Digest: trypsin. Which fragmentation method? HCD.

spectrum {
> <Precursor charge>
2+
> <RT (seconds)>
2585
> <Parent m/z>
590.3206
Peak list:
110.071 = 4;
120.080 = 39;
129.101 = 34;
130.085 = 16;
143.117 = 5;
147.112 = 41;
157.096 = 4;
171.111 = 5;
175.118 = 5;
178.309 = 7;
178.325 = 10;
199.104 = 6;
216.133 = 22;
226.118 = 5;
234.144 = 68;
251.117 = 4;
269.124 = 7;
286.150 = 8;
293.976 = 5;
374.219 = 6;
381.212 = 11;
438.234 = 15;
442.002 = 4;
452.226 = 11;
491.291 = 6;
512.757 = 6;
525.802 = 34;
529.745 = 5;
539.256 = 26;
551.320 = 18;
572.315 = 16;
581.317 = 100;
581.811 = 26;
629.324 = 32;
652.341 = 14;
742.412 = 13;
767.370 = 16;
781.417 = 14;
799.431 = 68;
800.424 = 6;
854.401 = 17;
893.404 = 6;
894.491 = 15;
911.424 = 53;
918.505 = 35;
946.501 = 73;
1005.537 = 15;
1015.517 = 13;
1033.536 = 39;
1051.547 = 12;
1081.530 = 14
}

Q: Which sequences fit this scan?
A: ERLTELGFSK (almost certain)

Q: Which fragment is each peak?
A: 147.112 is y1, 234.144 is y2, 381.212 is y3, 438.234 is y4, 551.320 is y5, 781.417 is y7, 894.491 is y8, 525.802 is y9 2+, 286.150 is b2, 629.324 is b5, 742.412 is b6, 799.431 is b7, 946.501 is b8, 1033.536 is b9, 129.101 is y1-H2O, 130.085 is y1-NH3, 216.133 is y2-H2O, 269.124 is b2-NH3, 1015.517 is b9-H2O, 918.505 is a8, 1005.537 is a9, 581.317 is p-H2O 2+, 581.811 is p-NH3 2+, 143.117 is internal LG-CO, 171.111 is internal LG, 120.080 is imm(F)
Likely also present: VGLGSDISGGYR, 2+, precursor 590.80. Ions: 157.096 is b2, 175.118 is y1, 452.226 is y4, 539.256 is y5, 652.341 is y6, 767.370 is y7, 854.401 is y8, 911.424 is y9, 1081.530 is y11